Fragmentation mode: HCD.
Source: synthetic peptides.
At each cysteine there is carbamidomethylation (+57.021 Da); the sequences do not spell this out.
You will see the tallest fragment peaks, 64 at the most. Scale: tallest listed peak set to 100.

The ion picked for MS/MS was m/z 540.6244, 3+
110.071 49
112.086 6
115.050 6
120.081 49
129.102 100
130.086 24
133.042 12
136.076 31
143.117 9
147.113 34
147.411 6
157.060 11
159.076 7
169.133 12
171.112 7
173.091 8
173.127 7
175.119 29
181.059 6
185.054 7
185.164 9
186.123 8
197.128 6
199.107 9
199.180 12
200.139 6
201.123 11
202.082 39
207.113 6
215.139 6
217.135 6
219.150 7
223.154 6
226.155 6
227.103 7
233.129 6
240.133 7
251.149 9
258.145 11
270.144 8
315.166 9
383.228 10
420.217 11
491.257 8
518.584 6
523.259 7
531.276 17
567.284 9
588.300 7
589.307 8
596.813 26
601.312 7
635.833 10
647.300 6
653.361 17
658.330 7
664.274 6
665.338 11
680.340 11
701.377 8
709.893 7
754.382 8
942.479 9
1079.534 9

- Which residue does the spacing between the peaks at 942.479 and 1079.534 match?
  The gap amounts to 137.055; the matching residue is histidine (H) at residue mass 137.059.

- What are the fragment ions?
  147.113 [y_1+ +K], 942.479 [y_8+], 1079.534 [y_9+ +H], 596.813 [y_10++ +I], 653.361 [y_11++ +I], 709.893 [y_12++ +L], 202.082 [b_2+ +SN], 315.166 [b_3+ +L], 129.102 [y_1-H2O+], 130.086 [y_1-NH3+], 258.145 [y_2-H2O+], 588.300 [y_10-NH3++], 701.377 [y_12-NH3++], 185.054 [b_2-NH3+], 635.833 [b_11-NH3++], 110.071 [immonium H], 112.086 [immonium R-NH3]

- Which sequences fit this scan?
  SNLIIHQRTHSGEK
Estimated confidence: 99%
Next best: none

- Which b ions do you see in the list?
  b2 and b3.

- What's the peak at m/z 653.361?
  You are looking at y_11++ at m/z 653.361, which corresponds to the last 11 residues (IIHQRTHSGEK), charge 2+.

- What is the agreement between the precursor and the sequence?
  The calculated m/z equals 540.6253; accordingly, the error equals -1.6 ppm.